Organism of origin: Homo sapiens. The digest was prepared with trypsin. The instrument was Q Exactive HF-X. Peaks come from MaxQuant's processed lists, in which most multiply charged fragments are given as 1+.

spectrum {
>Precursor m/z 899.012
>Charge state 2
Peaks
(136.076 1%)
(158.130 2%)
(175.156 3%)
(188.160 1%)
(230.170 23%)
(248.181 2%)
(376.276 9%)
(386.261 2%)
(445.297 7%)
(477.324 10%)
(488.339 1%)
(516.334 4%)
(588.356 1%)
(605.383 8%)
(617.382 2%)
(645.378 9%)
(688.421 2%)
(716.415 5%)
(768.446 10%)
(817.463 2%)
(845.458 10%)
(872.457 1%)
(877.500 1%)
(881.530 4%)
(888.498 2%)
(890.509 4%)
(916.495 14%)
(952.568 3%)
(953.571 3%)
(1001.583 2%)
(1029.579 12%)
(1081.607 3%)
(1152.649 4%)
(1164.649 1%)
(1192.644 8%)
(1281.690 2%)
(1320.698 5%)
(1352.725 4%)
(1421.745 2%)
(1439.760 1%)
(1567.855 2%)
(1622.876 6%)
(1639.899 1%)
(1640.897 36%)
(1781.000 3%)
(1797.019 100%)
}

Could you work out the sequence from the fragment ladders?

Taking the precursor at m/z 899.012 with its charge of 2+, we get a neutral mass of 1796.009 Da.

y ions, from the C-terminus, starting at water plus a proton (19.018):
y1 376.276: +357.258 = K(+229.16)
y2 477.324: +101.048 = T
y3 605.383: +128.059 = Q
y4 768.446: +163.063 = Y
y5 881.530: +113.084 = L/I
y6 952.568: +71.038 = A
y7 1081.607: +129.039 = E
y8 1152.649: +71.042 = A
y9 1281.690: +129.041 = E
y10 1352.725: +71.035 = A
From the last y ion to the intact peptide (MH+): 444.29 = a gap that could be K(+229.16) + S

b series from the N-terminal end, starting value H+ (1.007):
b2 445.297: +444.290 = a gap that could be K(+229.16) + S
b3 516.334: +71.037 = A
b4 645.378: +129.044 = E
b5 716.415: +71.037 = A
b6 845.458: +129.043 = E
b7 916.495: +71.037 = A
b8 1029.579: +113.084 = L/I
b9 1192.644: +163.065 = Y
b10 1320.698: +128.054 = Q
b11 1421.745: +101.047 = T
From: last b ion; to: whole peptide (MH+ - H2O); difference: 357.26 = K(+229.16)

Result: {444.290}AEAEALYQTK(tmt), incomplete where a mass is shown. Any L could be I.

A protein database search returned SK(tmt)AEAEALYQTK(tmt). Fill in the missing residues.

444.290 = SK(tmt) (calculated 444.290)
The whole peptide comes to 1796.009 Da, against 1796.009 measured.

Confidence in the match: secure, 98%
Ion assignments: 136.076 (immonium Y), 230.170 (cleaved tag), 376.276 (y1), 445.297 (b2), 477.324 (y2), 488.339 (a3), 516.334 (b3), 588.356 (y3-NH3), 605.383 (y3), 617.382 (a4), 645.378 (b4), 688.421 (a5), 716.415 (b5), 768.446 (y4), 817.463 (a6), 845.458 (b6), 881.530 (y5), 888.498 (a7), 916.495 (b7), 952.568 (y6), 1001.583 (a8), 1029.579 (b8), 1081.607 (y7), 1152.649 (y8), 1164.649 (a9), 1192.644 (b9), 1281.690 (y9), 1320.698 (b10), 1352.725 (y10), 1421.745 (b11), 1797.019 (precursor)